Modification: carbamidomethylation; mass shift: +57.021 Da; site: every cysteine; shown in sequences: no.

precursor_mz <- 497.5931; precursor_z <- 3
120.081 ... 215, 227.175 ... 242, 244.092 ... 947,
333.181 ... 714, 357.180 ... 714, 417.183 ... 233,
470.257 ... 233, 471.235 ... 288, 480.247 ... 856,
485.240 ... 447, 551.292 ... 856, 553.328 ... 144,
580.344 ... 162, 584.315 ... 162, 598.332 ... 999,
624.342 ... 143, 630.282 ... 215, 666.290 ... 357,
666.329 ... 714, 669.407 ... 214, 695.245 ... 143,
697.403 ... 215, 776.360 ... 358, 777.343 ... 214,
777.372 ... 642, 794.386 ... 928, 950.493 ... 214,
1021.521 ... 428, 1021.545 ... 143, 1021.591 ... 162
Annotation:
mz,ion
333.181,y3 +ADK
480.247,y4 +F
551.292,y5 +A
666.329,y6 +D
794.386,y7 +Q
1021.521,y10 +AGV
624.342,y12 2+ +LI
244.092,b2 +DQ
357.180,b3 +L
470.257,b4 +I
598.332,b6 +AG
697.403,b7 +V
776.360,y7-H2O
777.343,y7-NH3
120.081,F immonium
Interpretation: DQLIAGVQDAFADK 0.90
Molecular formula: C65H103N17O23
Theoretical neutral mass: 1489.7413 Da
Share of listed intensity explained: 69%
Cleavages seen: 9 of 13
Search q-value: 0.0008
Protein match: FKBP-type peptidyl-prolyl cis-trans isomerase FkpA (fkpA, P65765)
Position in protein: 77-90

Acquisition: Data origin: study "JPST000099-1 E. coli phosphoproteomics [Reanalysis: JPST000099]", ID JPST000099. Sample species: Escherichia coli. The protease here was trypsin. Instrument of acquisition: TripleTOF 5600.